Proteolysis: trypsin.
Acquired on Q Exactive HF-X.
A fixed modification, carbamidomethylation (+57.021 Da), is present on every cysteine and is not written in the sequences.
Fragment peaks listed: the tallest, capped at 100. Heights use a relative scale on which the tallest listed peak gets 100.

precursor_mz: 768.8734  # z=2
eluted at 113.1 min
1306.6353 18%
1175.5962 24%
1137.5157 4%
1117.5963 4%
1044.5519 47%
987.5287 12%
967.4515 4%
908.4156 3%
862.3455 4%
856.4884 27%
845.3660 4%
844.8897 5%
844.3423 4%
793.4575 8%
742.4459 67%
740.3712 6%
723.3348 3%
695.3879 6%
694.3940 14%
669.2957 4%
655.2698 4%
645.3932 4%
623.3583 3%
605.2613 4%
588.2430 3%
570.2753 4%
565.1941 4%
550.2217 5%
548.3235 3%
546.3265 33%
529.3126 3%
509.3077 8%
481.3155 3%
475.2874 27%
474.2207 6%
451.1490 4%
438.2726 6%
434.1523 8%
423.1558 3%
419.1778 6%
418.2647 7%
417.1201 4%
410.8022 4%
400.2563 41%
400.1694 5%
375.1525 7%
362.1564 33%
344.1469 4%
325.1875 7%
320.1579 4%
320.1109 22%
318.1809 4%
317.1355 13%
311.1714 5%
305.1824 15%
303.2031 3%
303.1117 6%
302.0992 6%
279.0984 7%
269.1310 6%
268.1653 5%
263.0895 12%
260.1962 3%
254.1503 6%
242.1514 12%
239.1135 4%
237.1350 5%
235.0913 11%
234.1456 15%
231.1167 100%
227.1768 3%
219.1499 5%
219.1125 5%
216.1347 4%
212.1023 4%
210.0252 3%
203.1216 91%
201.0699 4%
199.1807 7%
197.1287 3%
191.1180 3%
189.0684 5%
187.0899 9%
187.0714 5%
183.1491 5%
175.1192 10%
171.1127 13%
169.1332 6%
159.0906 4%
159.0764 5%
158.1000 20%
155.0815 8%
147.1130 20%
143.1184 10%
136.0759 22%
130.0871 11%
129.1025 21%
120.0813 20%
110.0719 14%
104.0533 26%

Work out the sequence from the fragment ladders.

For the precursor at m/z 768.8734 in charge state 2+, the neutral mass is 1535.732 Da.

y ions, from the C-terminus, starting at water plus a proton (19.018):
y1 147.1130: +128.0952 = K
y2 234.1456: +87.0326 = S
y3 305.1824: +71.0368 = A
y4 418.2647: +113.0823 = L/I
y5 475.2874: +57.0227 = G
y6 546.3265: +71.0391 = A
y7 645.3932: +99.0667 = V
y8 742.4459: +97.0527 = P
y9 856.4884: +114.0425 = N
y10 987.5287: +131.0403 = M
y11 1044.5519: +57.0232 = G
y12 1175.5962: +131.0443 = M
y13 1306.6353: +131.0391 = M
Subtracting the last y ion from MH+: 230.10 = perhaps E + T, or M + V (order unknown)

Here is the b series, read from the N-terminus and starting from a proton (1.007):
b2 231.1167: +230.1094 = perhaps E + T, or M + V (order unknown)
b3 362.1564: +131.0397 = M
b5 550.2217: +188.0653 = perhaps G + M, or S + T (order unknown)

These steps get as far as [230.1094 Da]MMGMNPVAGLASK, leaving the gaps open. Each L may be isoleucine.

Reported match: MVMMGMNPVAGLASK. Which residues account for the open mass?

MV accounts for the 230.1094 gap (calc. 230.109).
The whole peptide comes to 1535.733 Da, against 1535.732 measured.

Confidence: very high
Marked peaks: {"231.1167": "b2", "203.1216": "a2", "742.4459": "y8", "1044.5519": "y11", "400.2563": "y4-H2O", "362.1564": "b3", "546.3265": "y6", "856.4884": "y9", "475.2874": "y5", "104.0533": "M immonium", "1175.5962": "y12", "320.1109": "internal MMG", "129.1025": "y1-H2O", "147.1130": "y1", "1306.6353": "y13", "305.1824": "y3", "234.1456": "y2", "171.1127": "internal VA", "987.5287": "y10", "242.1514": "internal AGL", "263.0895": "internal MM", "130.0871": "y1-NH3", "235.0913": "internal MM-CO", "143.1184": "internal VA-CO", "509.3077": "internal PVAGLA", "434.1523": "internal MGMN", "418.2647": "y4", "325.1875": "internal PVAG", "169.1332": "internal PV-CO", "438.2726": "internal PVAGL", "419.1778": "internal VMMG", "303.1117": "internal GMN", "268.1653": "internal PVA", "189.0684": "internal MG", "159.0764": "internal AS", "311.1714": "internal NPV", "550.2217": "b5", "212.1023": "internal NP", "451.1490": "internal MMGM", "344.1469": "b3-H2O", "216.1347": "y2-H2O", "645.3932": "y7", "197.1287": "internal PV"}